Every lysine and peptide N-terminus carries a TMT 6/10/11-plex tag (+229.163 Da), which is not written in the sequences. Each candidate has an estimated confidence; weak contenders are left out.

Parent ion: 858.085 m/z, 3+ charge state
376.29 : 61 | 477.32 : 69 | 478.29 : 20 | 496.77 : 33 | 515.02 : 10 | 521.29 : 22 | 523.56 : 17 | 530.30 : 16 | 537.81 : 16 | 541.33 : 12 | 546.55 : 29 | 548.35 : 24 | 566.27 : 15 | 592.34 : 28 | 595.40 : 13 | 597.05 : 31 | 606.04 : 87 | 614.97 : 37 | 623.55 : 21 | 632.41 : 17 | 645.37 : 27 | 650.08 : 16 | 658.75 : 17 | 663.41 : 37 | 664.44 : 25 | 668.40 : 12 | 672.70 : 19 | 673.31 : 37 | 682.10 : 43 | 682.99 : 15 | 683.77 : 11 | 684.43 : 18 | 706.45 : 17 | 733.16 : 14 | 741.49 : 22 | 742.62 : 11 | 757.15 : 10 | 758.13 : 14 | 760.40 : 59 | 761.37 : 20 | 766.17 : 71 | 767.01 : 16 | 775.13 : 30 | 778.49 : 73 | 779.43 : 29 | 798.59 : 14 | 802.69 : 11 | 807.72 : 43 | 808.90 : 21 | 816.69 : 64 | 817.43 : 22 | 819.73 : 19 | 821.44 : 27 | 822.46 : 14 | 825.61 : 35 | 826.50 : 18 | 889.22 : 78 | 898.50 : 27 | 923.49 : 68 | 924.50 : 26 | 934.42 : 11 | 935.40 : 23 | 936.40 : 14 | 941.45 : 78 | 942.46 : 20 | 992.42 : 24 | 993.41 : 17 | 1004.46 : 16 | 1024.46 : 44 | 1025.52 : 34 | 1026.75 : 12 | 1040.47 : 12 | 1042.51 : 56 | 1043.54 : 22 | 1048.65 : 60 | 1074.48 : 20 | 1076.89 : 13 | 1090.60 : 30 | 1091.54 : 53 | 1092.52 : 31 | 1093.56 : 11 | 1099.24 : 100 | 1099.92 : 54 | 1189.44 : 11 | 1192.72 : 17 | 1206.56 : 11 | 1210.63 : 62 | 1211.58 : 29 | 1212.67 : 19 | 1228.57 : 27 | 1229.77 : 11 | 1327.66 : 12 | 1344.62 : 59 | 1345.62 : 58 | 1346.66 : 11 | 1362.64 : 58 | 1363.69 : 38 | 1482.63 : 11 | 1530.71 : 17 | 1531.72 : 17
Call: QYANDNGVDGVWT(-h2o)YDDATK (confidence 0.35) / QYANDNGVD(-h2o)GVWTYDDATK (confidence 0.20)
Observed mass: 2571.233 Da
Annotation for the first candidate: 376.29 (y1); 477.32 (y2); 548.35 (y3); 663.41 (y4); 778.49 (y5); 941.45 (y6); 1024.46 (y7); 1210.63 (y8); 606.04 (y8^2); 741.49 (y11^2); 819.73 (y13^2); 934.42 (y15^2); 521.29 (b2); 592.34 (b3); 706.45 (b4); 821.44 (b5); 935.40 (b6); 992.42 (b7); 1091.54 (b8); 1206.56 (b9); 632.41 (b10^2); 1362.64 (b11); 682.10 (b11^2); 775.13 (b12^2); 816.69 (b13^2); 1048.65 (b17^2); 1099.24 (b18^2); 645.37 (y4-18); 1074.48 (b8-17); 1530.71 (b12-18); 478.29 (y2 M+1); 779.43 (y5 M+1); 822.46 (b5 M+1); 936.40 (b6 M+1); 942.46 (y6 M+1); 993.41 (b7 M+1); 1025.52 (y7 M+1); 1092.52 (b8 M+1); 1211.58 (y8 M+1); 1363.69 (b11 M+1); 1531.72 (b12-18 M+1)

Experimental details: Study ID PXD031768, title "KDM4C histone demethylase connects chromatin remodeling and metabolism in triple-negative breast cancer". Source organism: Homo sapiens. The sample: extract: KDM4C chromatin immunoprecipitation (RIME). Proteolysis: trypsin. Instrument: LTQ Orbitrap Velos; fragmentation: CID. Fragments were measured at unit resolution, so match them within 0.5 m/z.